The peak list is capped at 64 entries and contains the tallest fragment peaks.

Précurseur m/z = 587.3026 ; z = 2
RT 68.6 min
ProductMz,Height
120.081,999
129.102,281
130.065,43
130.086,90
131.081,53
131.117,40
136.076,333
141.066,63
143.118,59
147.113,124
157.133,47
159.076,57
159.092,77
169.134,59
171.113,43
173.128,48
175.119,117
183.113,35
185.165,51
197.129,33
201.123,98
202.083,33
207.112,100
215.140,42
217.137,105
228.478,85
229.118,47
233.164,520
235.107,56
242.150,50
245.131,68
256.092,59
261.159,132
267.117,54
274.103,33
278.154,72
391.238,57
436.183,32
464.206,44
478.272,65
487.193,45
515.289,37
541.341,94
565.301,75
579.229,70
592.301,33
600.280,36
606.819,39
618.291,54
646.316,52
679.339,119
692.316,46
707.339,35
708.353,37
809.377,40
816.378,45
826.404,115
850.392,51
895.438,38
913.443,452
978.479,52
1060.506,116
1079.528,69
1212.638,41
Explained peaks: 147.113 -> y1 +K, 278.154 -> y2 +M, 391.238 -> y3 +L, 478.272 -> y4 +S, 565.301 -> y5 +S, 679.339 -> y6 +N, 826.404 -> y7 +F, 913.443 -> y8 +S, 1060.506 -> y9 +F, 261.159 -> b2 +LF, 129.102 -> y1-H2O, 130.086 -> y1-NH3, 809.377 -> y7-NH3, 895.438 -> y8-H2O, 233.164 -> a2, 173.128 -> internal SL-CO, 183.113 -> internal SL-H2O, 201.123 -> internal SL, 202.083 -> internal NS, 207.112 -> internal FS-CO, 217.137 -> internal LM-CO, 235.107 -> internal FS, 245.131 -> internal LM, 436.183 -> internal SFNS, 120.081 -> F immonium
Proposed sequence: LFSFNSSLMK [very high, 99%]
Mods: none | Explained intensity: 62% | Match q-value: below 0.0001 | Measured neutral mass: 1172.591 Da

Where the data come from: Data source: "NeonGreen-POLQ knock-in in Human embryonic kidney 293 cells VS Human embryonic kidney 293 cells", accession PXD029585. The sample originates from Homo sapiens. The peptides result from digestion with trypsin. Precursors were fragmented using HCD; instrument: Orbitrap Exploris 480.